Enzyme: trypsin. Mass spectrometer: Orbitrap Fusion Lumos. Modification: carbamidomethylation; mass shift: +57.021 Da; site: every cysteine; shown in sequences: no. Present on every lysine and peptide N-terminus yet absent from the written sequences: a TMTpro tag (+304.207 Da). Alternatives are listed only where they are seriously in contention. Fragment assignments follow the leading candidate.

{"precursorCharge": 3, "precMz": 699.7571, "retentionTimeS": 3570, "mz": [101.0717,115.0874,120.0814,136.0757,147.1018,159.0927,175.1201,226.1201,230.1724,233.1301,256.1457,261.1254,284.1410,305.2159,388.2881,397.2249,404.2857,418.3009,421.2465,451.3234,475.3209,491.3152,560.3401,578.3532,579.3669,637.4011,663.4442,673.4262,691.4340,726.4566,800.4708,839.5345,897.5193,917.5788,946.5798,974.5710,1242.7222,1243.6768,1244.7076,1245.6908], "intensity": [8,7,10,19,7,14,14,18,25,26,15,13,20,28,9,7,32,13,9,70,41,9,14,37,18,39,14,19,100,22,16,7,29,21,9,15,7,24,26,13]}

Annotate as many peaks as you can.
Y immonium (136.0757); W immonium (159.0927); internal PY-CO (233.1301); internal PW-CO (256.1457); internal PY (261.1254); internal PW (284.1410); intact tag (305.2159); internal LPW (397.2249); b1 (404.2857); y1 (451.3234); b2 (491.3152); b3-H2O (560.3401); b3 (578.3532); y2 (637.4011); a4 (663.4442); b4-H2O (673.4262); b4 (691.4340); y3 (800.4708); y4 (897.5193); a6 (946.5798); b6 (974.5710)

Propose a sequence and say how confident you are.
VSSLPWLLPYWK
Certainty: 0.99
Not ruled out: -